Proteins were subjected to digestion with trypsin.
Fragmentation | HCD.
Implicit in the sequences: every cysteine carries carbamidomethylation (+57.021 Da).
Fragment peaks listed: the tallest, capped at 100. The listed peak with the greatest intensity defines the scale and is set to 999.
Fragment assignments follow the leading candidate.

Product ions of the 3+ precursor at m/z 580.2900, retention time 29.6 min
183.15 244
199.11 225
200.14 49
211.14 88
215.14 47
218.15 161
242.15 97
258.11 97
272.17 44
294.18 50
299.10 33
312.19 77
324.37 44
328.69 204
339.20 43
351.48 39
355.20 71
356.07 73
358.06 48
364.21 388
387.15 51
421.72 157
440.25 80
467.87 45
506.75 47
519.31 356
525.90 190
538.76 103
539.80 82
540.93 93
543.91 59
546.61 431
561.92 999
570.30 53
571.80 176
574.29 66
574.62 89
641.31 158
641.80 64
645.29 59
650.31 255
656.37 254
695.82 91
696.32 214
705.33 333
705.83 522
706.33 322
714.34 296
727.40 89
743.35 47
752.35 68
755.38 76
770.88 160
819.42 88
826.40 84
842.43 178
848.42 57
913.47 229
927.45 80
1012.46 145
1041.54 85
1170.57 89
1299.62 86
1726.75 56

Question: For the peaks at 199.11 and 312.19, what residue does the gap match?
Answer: Gap of 113.08 observed, consistent with residue mass 113.08 for leucine or isoleucine (L/I).

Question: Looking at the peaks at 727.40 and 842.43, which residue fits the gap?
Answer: The spacing comes out at 115.03. That corresponds to aspartate (D), residue mass 115.03.

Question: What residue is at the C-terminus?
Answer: Lysine (K).

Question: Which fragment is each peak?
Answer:
218.15	y2+ +AK
519.31	y5+ +STL
656.37	y6+ +H
328.69	y6++
727.40	y7+ +A
364.21	y7++
842.43	y8+ +D
421.72	y8++
913.47	y9+ +A
1041.54	y10+ +Q
1170.57	y11+ +E
1299.62	y12+ +E
650.31	y12++
714.34	y13++ +Q
770.88	y14++ +I
819.42	y15++ +P
546.61	y15+++
199.11	b2+ +TP
312.19	b3+ +I
440.25	b4+ +Q
826.40	b7+ +EEQ
1012.46	b9+ +AD
200.14	y2-H2O+
355.20	y7-H2O++
641.31	y12-H2O++
641.80	y12-NH3++
705.33	y13-H2O++
705.83	y13-NH3++
294.18	b3-H2O+
645.29	b12-H2O++
695.82	b13-H2O++
752.35	b14-H2O++
574.29	precursor-H2O+++
574.62	precursor-NH3+++
183.15	int PI-CO
211.14	int PI
215.14	int TL
242.15	int IQ
258.11	int QE
339.20	int PIQ
387.15	int QEE

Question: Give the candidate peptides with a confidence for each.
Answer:
1. TPIQEEQADAHSTLAK	0.99